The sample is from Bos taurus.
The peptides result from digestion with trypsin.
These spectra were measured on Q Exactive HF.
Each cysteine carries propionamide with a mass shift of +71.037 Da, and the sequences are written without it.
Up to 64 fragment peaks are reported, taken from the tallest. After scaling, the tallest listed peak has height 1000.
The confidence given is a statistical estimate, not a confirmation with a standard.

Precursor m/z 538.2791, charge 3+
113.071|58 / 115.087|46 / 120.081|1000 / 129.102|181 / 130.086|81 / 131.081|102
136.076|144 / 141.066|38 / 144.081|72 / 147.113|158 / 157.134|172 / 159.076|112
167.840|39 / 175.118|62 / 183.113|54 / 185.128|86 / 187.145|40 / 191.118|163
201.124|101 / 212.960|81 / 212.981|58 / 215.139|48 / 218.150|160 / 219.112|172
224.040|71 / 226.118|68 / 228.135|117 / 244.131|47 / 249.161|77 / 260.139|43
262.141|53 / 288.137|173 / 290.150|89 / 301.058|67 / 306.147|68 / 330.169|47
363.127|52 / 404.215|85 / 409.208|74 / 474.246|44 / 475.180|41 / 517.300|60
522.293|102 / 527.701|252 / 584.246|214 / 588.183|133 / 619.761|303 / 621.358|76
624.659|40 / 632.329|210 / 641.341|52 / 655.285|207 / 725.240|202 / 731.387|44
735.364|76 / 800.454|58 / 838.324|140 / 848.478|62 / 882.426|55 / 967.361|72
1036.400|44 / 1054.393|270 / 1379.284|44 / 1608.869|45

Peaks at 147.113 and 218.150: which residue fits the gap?
Delta = 71.037; match: alanine (A) (residue mass 71.037).

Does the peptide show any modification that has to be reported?
No, nothing to report.

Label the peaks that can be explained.
immonium F (120.081), y1-H2O (129.102), y1-NH3 (130.086), immonium Y (136.076), y1 (147.113), a2 (187.145), y2-NH3 (201.124), b2 (215.139), y2 (218.150), b3 (330.169), y4 (404.215), y5 (517.300), y6 (632.329), y7 (731.387), b6 (735.364), b7 (882.426)

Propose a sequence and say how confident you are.
* LTDKYNFVDIADAK	very high

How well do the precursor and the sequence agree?
We calculate m/z 538.2788, so the error is +0.6 ppm.

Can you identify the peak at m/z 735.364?
At m/z 735.364 the ion is b6, which denotes the first 6 residues (LTDKYN), charge 1+.

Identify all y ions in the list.
y1, y2, y4, y5, y6 and y7.